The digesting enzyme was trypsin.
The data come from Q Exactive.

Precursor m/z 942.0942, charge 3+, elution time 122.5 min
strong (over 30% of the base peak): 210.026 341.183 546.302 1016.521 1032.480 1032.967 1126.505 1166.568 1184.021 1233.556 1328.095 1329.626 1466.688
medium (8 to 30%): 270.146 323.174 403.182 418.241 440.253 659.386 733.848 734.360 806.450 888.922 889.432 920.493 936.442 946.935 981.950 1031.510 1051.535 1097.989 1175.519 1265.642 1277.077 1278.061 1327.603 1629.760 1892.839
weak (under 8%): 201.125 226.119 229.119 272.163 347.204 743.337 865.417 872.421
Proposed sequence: AVTSVDGMTADFYHYDMNFLGAAATR
Estimated confidence: 99%
Alternatives: nothing close
Theoretical neutral mass: 2823.2633 Da
Mass error: -0.9 ppm
Explained intensity: 67%
Backbone bonds with an ion: 20 of 25
Measured neutral mass: 2823.261 Da
Explained peaks: y3 = 347.20; y4 = 418.24; y6 = 546.30; y7 = 659.39; y8 = 806.45; y9 = 920.49; y10 = 1051.54; y11 = 1166.57; y12 = 1329.63; y13 = 1466.69; y13^2 = 733.85; y14 = 1629.76; y15^2 = 888.92; y17^2 = 981.95; y18^2 = 1032.48; y19^2 = 1097.99; y20^2 = 1126.51; y21^2 = 1184.02; y22^2 = 1233.56; y23^2 = 1277.08; y24^2 = 1327.60; b3 = 272.16; y21-17^2 = 1175.52; b4-18 = 341.18; b5-18 = 440.25; b8-18 = 743.34; int. VT = 201.13; int. TSVD = 403.18